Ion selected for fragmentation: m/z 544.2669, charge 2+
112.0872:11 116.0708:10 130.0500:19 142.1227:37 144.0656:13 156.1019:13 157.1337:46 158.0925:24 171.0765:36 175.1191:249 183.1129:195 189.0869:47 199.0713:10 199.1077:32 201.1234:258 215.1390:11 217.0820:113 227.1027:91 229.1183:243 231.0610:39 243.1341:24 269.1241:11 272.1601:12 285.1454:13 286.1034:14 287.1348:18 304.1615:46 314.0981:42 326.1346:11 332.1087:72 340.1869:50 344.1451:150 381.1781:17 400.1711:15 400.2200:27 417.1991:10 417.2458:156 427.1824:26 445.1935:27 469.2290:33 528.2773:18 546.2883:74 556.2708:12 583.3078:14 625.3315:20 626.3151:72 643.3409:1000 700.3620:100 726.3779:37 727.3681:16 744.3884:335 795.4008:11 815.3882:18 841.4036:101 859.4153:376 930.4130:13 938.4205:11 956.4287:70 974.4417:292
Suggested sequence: LDDTPELER [confident, 99%]
Chemical formula: C45H74N12O19
Monoisotopic mass: 1086.5193 Da
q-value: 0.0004
Species: Spodoptera frugiperda
Observed mass: 1086.519 Da
Explained peaks: R-NH3 immonium (112.0872); y1-NH3 (158.0925); y1 (175.1191); int. DT-CO (189.0869); int. DT-H2O (199.0713); int. TP (199.1077); a2 (201.1234); int. EL-CO (215.1390); int. DT (217.0820); int. PE (227.1027); b2 (229.1183); int. DD (231.0610); int. EL (243.1341); y2-NH3 (287.1348); y2 (304.1615); int. DDT-H2O (314.0981); b3-H2O (326.1346); int. DDT (332.1087); int. PEL (340.1869); b3 (344.1451); y3-NH3 (400.2200); a4 (417.1991); y3 (417.2458); b4-H2O (427.1824); b4 (445.1935); int. PELE (469.2290); y4-H2O (528.2773); y4 (546.2883); y5-H2O (625.3315); y5-NH3 (626.3151); y5 (643.3409); y6-H2O (726.3779); y6-NH3 (727.3681); y6 (744.3884); y7-H2O (841.4036); y7 (859.4153); y8-H2O (956.4287); y8 (974.4417)

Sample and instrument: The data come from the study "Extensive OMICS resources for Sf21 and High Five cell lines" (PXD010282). Organisms in this study: Spodoptera frugiperda and Trichoplusia ni. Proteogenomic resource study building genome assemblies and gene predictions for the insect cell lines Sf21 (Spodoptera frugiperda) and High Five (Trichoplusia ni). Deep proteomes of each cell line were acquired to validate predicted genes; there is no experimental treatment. Sample details: strain: Sf21; material: cells; extract: tryptic peptides, high pH reversed-phase prefractionated; method: MaxQuant Andromeda peak list, HCD FTMS. The enzyme used for digestion was trypsin. The peak lists were processed by MaxQuant, which moves fragments of known charge to their 1+ m/z.